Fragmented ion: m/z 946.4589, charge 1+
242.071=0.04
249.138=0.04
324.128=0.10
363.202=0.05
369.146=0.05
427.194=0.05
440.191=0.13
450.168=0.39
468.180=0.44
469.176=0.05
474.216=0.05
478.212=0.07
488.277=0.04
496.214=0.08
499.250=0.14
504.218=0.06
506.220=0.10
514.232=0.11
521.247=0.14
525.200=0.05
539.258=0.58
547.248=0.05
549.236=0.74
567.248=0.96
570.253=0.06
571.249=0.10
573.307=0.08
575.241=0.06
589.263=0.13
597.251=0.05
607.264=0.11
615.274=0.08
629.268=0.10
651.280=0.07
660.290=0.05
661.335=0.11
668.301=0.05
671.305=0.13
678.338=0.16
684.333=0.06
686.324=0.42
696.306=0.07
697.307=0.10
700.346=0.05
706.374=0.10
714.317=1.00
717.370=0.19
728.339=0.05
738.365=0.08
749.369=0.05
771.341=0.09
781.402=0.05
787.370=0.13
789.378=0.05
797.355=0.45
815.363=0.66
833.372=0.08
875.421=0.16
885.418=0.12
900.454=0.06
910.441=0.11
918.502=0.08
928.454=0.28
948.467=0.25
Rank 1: AHDGSVFTL
Assignment confidence: 0.99
PTMs: none | Theoretical neutral mass: 945.4556 Da | Mass error: -4.2 ppm | Intensity explained: 63% | Bonds covered: 7 of 8 | Organism: Homo sapiens | Precursor neutral mass: 945.452 Da
Peak annotations:
  714.317 b7
  567.248 b6
  549.236 b6-H2O
  815.363 b8
  539.258 a6
  797.355 b8-H2O
  468.180 b5
  686.324 a7
  450.168 b5-H2O
  928.454 parent-H2O
  875.421 y8
  787.370 a8
  440.191 a5
  324.128 b3
  738.365 y7
  696.306 b7-H2O
  469.176 b5 isotope

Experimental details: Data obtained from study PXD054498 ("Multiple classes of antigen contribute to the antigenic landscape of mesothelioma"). The sample was taken from Homo sapiens. Sample conditions: material: pleural effusion cells; clinical group: epithelioid malignant pleural mesothelioma; extract: HLA class I peptides (W6/32 immunoprecipitation). No protease was added before measurement. Source instrument: Bruker Daltonics timsTOF series.